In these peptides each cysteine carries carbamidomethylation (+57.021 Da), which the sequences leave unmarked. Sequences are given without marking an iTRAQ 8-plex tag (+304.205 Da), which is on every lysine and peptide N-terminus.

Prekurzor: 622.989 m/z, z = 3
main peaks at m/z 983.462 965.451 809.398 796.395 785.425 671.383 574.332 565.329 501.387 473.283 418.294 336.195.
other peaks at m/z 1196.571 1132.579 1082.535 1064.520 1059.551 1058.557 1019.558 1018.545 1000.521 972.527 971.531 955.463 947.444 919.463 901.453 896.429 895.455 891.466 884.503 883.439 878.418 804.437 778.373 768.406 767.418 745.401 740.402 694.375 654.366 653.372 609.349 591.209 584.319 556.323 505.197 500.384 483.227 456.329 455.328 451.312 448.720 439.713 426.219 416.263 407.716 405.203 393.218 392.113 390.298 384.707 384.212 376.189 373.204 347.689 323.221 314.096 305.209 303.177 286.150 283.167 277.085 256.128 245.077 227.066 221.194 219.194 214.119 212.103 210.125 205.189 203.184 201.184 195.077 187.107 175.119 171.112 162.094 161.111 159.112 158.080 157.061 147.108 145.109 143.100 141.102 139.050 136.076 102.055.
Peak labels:
175.119,y1
303.177,y3
416.263,y4
473.283,y5
574.332,y6
671.383,y7
336.195,y7++
785.425,y8
393.218,y8++
884.503,y9
971.531,y10
1058.557,y11
418.294,b1
565.329,b2
694.375,b3
809.398,b4
896.429,b5
983.462,b6
1082.535,b7
1196.571,b8
286.150,y3-NH3
556.323,y6-H2O
653.372,y7-H2O
654.366,y7-NH3
767.418,y8-H2O
768.406,y8-NH3
384.212,y8-H2O++
384.707,y8-NH3++
745.401,b4-CH4SO
878.418,b5-H2O
919.463,b6-CH4SO
965.451,b6-H2O
1064.520,b7-H2O
1132.579,b8-CH4SO
390.298,a1
159.112,int. SV-CO
171.112,int. GL
187.107,int. SV
212.103,int. NP
214.119,int. VN
227.066,int. ED-H2O
245.077,int. ED
256.128,int. PTG
277.085,int. M(ox)E
392.113,int. M(ox)ED
102.055,Imm-E
1059.551,y11 isotope
Top candidate: LM(ox)EDSSVNPTGLGAR
P(correct): 0.99
Runners-up: n/a
Modifications: oxidation on M2 | Formula: C70[13C]7H131N22[15N]O28S | Theoretical neutral mass: 1865.9460 Da | Cleavages seen: 13 of 14 | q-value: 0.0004 | Observed mass: 1865.945 Da | Residues whose order the peaks leave open: G13-A14

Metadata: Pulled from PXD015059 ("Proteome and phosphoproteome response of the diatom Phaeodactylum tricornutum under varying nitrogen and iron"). The material is from Phaeodactylum tricornutum. Sample conditions: material: cells. Proteins were digested with trypsin. Instrument | LTQ Orbitrap Velos.